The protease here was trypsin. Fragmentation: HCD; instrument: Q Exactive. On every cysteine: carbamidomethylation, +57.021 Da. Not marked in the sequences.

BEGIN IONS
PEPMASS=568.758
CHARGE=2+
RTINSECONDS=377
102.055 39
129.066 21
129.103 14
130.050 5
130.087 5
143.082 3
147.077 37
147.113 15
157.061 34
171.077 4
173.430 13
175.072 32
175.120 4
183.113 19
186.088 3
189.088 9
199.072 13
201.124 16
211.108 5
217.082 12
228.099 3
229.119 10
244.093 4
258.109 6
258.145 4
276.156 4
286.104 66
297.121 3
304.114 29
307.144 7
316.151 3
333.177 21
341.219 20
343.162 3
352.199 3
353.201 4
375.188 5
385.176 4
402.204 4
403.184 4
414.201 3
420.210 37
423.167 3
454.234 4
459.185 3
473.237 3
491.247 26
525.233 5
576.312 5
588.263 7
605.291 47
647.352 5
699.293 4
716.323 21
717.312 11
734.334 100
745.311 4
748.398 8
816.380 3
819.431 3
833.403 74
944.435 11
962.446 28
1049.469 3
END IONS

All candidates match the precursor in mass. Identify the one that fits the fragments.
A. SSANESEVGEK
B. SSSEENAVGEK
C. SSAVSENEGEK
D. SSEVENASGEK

D.

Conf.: 0.99
Interpreted peaks:
102.055: Imm-E
129.103: y1-H2O
130.087: y1-NH3
147.077: a2
147.113: y1
157.061: b2-H2O
175.072: b2
186.088: int. NA
189.088: int. SE-CO
199.072: int. SE-H2O
201.124: int. EV-CO
211.108: int. EV-H2O
217.082: int. SE
229.119: int. EV
244.093: int. EN
258.145: y2-H2O
276.156: y2
286.104: b3-H2O
304.114: b3
316.151: y3-NH3
333.177: y3
343.162: int. VEN
375.188: a4
385.176: b4-H2O
402.204: y4-H2O
403.184: b4
414.201: int. VENA
420.210: y4
473.237: y5-H2O
491.247: y5
588.263: y6-NH3
605.291: y6
699.293: b7-H2O
716.323: y7-H2O
717.312: b7
734.334: y7
816.380: y8-NH3
833.403: y8
944.435: y9-H2O
962.446: y9
1049.469: y10